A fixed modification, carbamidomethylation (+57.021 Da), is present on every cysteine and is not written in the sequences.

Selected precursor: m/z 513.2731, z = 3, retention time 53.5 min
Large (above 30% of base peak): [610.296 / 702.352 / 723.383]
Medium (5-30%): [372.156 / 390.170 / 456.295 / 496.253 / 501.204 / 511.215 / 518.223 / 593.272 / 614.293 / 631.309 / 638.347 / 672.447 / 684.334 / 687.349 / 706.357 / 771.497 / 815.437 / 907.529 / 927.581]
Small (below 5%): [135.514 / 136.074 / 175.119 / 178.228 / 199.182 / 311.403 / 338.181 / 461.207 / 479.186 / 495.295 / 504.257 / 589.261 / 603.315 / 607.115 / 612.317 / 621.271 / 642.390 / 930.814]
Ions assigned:
- 136.074: imm Y
- 175.119: y1
- 338.181: y2
- 372.156: b3-NH3
- 390.170: internal-LM(+15.99)E
- 461.207: internal-M(+15.99)ELA
- 496.253: y4
- 501.204: b4-NH3
- 518.223: b4
- 593.272: y5-NH3
- 603.315: a5
- 610.296: y5
- 614.293: b5-NH3
- 631.309: b5
- 684.334: b6-H2O
- 702.352: b6
- 706.357: y6-NH3
- 723.383: y6
- 815.437: b7
Top candidate: QLM(+15.99)ELAIINGTYR (99%)
Modified residues: oxidation on M3; Chemical formula: C67H112N18O21S; Theoretical neutral mass: 1536.7970 Da; Error: +0.3 ppm; Matched intensity: 76%; Cleavages seen: 8 of 12; Observed mass: 1536.797 Da

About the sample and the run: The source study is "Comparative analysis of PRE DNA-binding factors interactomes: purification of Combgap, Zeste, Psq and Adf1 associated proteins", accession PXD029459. The sample is from Drosophila melanogaster. S2 nuclear extract immunoprecipitated with antibody-coupled protein A Sepharose, SDS elution, TCA precipitation, SDC reduction/alkylation, trypsin digestion, SDB-RPS StageTip cleanup; nanoLC C18 reverse phase, Orbitrap Fusion Lumos, DDA with HCD. Conditions of this sample: strain: S2 cells; material: nuclear extract; extract: immunoprecipitation eluate. Proteins were digested with trypsin. These spectra were measured on Orbitrap Fusion Lumos.